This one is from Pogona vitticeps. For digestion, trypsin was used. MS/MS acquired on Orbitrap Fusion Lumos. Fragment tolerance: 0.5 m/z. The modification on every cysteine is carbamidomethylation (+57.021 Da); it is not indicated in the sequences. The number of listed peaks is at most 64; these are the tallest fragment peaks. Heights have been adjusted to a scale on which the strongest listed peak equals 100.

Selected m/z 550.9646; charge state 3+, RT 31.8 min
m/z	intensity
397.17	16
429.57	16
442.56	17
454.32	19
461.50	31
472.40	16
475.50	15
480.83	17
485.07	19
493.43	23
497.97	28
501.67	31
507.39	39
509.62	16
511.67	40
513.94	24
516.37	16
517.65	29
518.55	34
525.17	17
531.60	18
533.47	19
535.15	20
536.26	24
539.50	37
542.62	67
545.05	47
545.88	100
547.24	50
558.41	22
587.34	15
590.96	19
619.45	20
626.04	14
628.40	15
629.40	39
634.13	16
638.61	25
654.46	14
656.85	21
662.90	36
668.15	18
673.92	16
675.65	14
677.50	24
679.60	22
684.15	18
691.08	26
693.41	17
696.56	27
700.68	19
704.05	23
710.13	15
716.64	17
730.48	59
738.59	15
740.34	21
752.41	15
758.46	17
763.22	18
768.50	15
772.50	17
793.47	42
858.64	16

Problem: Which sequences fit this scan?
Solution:
#1 NRHAQGEKTAGINVR - high, 99%

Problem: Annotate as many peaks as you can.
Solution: 730.48 y7, 547.24 b10++, 545.05 precursor-H2O+++, 793.47 b7, 511.67 b9++, 629.40 y6, 461.50 b8++, 691.08 y13++, 558.41 y5, 858.64 y8